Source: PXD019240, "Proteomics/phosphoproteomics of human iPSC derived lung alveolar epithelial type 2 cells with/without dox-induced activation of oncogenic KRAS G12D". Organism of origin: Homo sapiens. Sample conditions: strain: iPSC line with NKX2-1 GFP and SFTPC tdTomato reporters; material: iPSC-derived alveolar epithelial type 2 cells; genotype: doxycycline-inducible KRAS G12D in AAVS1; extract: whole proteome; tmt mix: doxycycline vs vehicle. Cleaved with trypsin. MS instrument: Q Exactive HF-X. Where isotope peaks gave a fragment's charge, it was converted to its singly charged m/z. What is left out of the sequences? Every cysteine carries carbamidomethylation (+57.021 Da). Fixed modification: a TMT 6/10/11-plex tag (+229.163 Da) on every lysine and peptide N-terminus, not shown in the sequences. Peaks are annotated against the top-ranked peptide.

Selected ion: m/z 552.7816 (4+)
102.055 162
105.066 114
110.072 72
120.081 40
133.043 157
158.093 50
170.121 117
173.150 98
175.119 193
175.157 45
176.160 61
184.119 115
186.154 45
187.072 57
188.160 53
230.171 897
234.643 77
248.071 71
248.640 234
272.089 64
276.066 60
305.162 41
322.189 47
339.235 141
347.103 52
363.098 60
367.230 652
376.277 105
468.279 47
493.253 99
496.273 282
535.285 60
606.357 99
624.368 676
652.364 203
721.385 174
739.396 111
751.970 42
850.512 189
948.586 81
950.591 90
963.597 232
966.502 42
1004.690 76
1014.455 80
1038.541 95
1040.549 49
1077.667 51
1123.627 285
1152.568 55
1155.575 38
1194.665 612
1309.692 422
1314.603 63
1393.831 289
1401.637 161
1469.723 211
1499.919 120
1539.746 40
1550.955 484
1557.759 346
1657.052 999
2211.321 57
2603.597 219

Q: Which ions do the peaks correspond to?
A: 175.12 -> y1; 322.19 -> y2; 493.25 -> y4; 850.51 -> y5; 963.60 -> y6; 1123.63 -> y7; 1194.67 -> y8; 1309.69 -> y9; 1469.72 -> y10; 367.23 -> b1; 184.12 -> b1²⁺; 496.27 -> b2; 248.64 -> b2²⁺; 652.36 -> b4; 739.40 -> b5; 1014.46 -> b7; 158.09 -> y1-NH3; 305.16 -> y2-NH3; 535.29 -> b3-H2O; 721.39 -> b5-H2O; 339.24 -> a1; 468.28 -> a2; 624.37 -> a4; 187.07 -> int EG; 248.07 -> int SC; 276.07 -> int CD; 347.10 -> int CDA; 363.10 -> int SCD; 102.06 -> E immonium; 110.07 -> H immonium; 120.08 -> F immonium; 133.04 -> C(cam) immonium; 230.17 -> cleaved tag

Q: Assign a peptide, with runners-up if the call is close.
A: HEGVSCDACLKGNFR
ID confidence: 0.99

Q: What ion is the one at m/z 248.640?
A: The peak at m/z 248.640 comes from b2²⁺, that is, the first 2 residues (HE), charge 2+.